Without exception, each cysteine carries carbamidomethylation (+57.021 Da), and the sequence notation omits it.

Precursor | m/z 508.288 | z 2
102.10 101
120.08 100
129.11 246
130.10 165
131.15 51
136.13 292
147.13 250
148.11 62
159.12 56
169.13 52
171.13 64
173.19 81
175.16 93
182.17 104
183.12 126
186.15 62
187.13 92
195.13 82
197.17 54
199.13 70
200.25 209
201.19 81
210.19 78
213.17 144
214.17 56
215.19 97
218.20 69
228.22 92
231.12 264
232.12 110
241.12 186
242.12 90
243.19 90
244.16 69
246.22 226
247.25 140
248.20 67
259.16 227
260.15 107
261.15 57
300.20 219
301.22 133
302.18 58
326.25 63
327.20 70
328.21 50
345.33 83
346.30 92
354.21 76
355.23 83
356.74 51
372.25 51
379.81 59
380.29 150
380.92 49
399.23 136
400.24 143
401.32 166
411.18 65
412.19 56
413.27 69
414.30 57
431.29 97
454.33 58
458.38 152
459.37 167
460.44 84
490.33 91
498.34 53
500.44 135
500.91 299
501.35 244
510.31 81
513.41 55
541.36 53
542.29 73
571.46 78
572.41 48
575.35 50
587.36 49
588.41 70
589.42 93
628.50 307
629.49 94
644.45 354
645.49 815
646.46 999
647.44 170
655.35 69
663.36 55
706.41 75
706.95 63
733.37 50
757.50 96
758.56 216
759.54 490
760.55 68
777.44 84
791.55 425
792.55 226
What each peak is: a1 at 102.10, y1-H2O at 129.11, y1 at 147.13, y2-H2O at 228.22, a2 at 231.12, b2-H2O at 241.12, y2 at 246.22, b2 at 259.16, y3 at 345.33, b3-H2O at 354.21, b3 at 372.25, b4-H2O at 411.18, y4 at 458.38, y5 at 587.36, y6 at 644.45, y7 at 757.50
Putative IDs:
#1 EEIGELVVK	0.90
Mods: none
Molecular formula: C45H78N10O16
Calculated monoisotopic mass: 1014.5597 Da
Explained intensity: 19%
Protein's organism: Nitrosopumilus maritimus
Order taken from the database: none

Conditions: This one is from Nitrosopumilus maritimus SCM1. The sample: strain: SCM1; material: whole cells; medium: trace metal clean medium with 1 mM ammonia. Cleaved with trypsin. Spectrometer: Orbitrap Fusion. Fragment masses are of low resolution, good to about 0.5 m/z.